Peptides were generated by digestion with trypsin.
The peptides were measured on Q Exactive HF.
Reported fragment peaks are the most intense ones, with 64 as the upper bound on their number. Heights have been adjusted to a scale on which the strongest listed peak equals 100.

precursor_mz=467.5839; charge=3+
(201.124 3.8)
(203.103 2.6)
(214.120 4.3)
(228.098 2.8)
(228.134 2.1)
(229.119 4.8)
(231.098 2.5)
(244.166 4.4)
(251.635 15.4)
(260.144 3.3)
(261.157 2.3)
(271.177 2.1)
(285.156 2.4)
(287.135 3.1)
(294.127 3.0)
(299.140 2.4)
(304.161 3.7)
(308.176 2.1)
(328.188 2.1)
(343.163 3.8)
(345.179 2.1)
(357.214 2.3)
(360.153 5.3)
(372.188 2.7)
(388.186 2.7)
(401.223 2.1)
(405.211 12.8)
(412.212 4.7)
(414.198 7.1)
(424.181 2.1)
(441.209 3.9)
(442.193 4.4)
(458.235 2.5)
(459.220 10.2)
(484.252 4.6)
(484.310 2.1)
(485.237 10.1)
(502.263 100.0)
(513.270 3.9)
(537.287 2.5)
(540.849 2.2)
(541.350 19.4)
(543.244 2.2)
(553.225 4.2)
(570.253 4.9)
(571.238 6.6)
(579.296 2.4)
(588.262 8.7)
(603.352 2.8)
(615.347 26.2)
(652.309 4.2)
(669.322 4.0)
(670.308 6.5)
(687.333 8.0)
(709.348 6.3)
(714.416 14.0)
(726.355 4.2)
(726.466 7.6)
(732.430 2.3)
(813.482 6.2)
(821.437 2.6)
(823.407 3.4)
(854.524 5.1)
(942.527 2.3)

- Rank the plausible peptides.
  SSANVEVVLPTER
Assignment confidence: firm

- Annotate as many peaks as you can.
  304.161	y2
405.211	y3
502.263	y4
251.635	y4 2+
615.347	y5
308.176	y5 2+
714.416	y6
813.482	y7
942.527	y8
360.153	b4
459.220	b5
588.262	b6
687.333	b7
287.135	y2-NH3
388.186	y3-NH3
484.252	y4-H2O
485.237	y4-NH3
228.098	b3-H2O
441.209	b5-H2O
442.193	b5-NH3
570.253	b6-H2O
571.238	b6-NH3
669.322	b7-H2O
670.308	b7-NH3
201.124	int. VE-CO
203.103	int. TE-CO
214.120	int. NV
229.119	int. VE
231.098	int. TE
285.156	int. ANV
328.188	int. VEV
343.163	int. NVE
372.188	int. SANV
414.198	int. ANVE

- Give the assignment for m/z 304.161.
  mz=304.161; ion=y2; description=the last 2 residues (ER), charge 1+